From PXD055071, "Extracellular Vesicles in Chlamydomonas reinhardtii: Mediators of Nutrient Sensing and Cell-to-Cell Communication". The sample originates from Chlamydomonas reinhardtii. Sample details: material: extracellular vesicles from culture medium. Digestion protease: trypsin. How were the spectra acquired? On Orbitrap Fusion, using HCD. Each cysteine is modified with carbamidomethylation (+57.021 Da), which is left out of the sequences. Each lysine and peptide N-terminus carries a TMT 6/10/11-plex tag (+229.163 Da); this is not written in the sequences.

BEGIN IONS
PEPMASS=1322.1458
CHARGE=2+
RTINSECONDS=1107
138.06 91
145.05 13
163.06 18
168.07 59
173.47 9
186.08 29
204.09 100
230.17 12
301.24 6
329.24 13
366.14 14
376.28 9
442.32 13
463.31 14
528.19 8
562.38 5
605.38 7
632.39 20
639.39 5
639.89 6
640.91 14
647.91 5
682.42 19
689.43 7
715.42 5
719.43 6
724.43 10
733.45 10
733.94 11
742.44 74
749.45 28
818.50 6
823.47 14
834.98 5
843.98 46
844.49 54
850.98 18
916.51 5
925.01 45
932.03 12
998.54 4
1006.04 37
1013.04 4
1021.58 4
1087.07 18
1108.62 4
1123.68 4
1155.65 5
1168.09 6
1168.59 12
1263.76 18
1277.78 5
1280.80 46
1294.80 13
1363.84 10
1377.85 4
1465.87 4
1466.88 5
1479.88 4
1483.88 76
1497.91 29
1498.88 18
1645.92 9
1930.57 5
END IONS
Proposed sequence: VLYNVSK plus an N-glycan near 1362 Da; its composition is open
Conf.: 0.90
Measured neutral mass: 2642.277 Da
Fragment ions:
376.28 → y(1)
463.31 → y(2)
562.38 → y(3)
329.24 → b(1)
442.32 → b(2)
605.38 → b(3)
719.43 → b(4)
818.50 → b(5)
301.24 → a(1)
138.06 → HexNAc fragment
168.07 → HexNAc-2H2O
186.08 → HexNAc-H2O
204.09 → HexNAc
366.14 → HexHexNAc
528.19 → Hex2HexNAc
640.91 → Y0++
742.44 → Y1++
843.98 → Y2++
925.01 → Y3++
1006.04 → Y4++
1087.07 → Y5++
1280.80 → Y0
1483.88 → Y1
230.17 → intact tag
844.49 → Y2++ 13C